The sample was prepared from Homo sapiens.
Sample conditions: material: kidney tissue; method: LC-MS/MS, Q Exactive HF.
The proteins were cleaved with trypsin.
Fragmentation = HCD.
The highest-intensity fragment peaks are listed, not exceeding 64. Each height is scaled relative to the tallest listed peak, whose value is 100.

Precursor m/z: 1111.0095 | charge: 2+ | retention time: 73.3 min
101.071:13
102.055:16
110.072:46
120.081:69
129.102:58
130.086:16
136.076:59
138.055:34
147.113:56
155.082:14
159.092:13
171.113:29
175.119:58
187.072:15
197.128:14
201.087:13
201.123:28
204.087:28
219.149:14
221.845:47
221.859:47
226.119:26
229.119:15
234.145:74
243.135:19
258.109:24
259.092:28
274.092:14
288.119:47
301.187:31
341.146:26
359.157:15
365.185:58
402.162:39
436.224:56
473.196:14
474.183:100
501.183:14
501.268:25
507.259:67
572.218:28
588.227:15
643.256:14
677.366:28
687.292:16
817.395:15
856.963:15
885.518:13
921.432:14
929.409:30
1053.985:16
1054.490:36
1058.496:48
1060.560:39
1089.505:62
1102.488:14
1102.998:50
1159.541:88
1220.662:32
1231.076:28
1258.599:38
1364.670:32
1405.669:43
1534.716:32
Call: [+43.0058]-ATGEADVEFVTHEDAVAAMSK
Posterior probability: 99%
PTMs: carbamylation on the N-terminus; Chemical formula: C93H145N25O36S; Calculated monoisotopic mass: 2220.0005 Da; Precursor error: +1.8 ppm; Explained intensity: 55%; Bonds covered: 16 of 20; Protein match: Heterogeneous nuclear ribonucleoprotein H3 (HNRNPH3, P31942); Position in protein: 233-253; Organism: Homo sapiens; Neutral mass: 2220.004 Da; Residues whose order the peaks leave open: T2-E4, E13-D14, A15-V16
Interpreted peaks: 102.055: E immonium; 110.072: H immonium; 120.081: F immonium; 129.102: y(1)-H2O+; 130.086: y(1)-NH3+; 147.113: y(1)+; 171.113: internal AV; 187.072: internal GE; 201.087: internal EA; 201.123: internal VT; 229.119: internal VE; 234.145: y(2)+; 258.109: internal GEA; 288.119: internal TGE; 359.157: internal TGEA; 365.185: y(3)+; 402.162: b(4)+; 436.224: y(4)+; 473.196: b(5)+; 507.259: y(5)+; 588.227: b(6)+; 677.366: y(7)+; 687.292: b(7)+; 817.395: y(15)++; 921.432: y(9)+; 1053.985: y(20)++; 1054.490: y(20)++ iso1; 1058.496: y(10)+; 1102.488: precursor-NH3++; 1159.541: y(11)+; 1258.599: y(12)+; 1405.669: y(13)+; 1534.716: y(14)+